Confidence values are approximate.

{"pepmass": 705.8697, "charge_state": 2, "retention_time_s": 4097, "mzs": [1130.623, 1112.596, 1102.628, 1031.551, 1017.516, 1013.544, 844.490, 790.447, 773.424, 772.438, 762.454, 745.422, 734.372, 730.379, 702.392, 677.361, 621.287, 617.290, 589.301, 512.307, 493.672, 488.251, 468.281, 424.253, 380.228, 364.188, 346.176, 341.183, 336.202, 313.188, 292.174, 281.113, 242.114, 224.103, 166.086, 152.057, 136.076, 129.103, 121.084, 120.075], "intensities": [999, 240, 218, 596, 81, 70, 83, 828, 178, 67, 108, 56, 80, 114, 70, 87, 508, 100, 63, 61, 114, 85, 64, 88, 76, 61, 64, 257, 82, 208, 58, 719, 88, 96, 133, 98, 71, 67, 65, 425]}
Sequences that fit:
  KNSLSFLPSGVFD (90%)
Modified residues: none | Formula: C65H99N15O20 | Calculated monoisotopic mass: 1409.7191 Da | Cleavages seen: 4 of 12 | Species: Homo sapiens | Observed mass: 1409.725 Da
Assignments:
- y2, 281.113
- y6, 621.287
- y7, 734.372
- b6, 677.361
- b7, 790.447
- b10, 1031.551
- b11, 1130.623
- b7-18, 772.438
- b7-17, 773.424
- b10-18, 1013.544
- a7, 762.454
- a11, 1102.628
- PSG-18 internal, 224.103
- PSG internal, 242.114
- PSGV internal, 341.183
- PSGVF internal, 488.251

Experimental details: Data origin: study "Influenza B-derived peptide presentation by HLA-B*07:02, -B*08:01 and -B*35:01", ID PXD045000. The sample was prepared from Homo sapiens. The sample: strain: C1R.B*35:01; material: B-lymphoblastoid cells; genotype: transfected with HLA-B*35:01; treatment: uninfected; extract: HLA class I peptides immunopurified with W6/32 antibody; fraction: pool 6. Undigested sample; no protease applied. Data acquired on Q Exactive.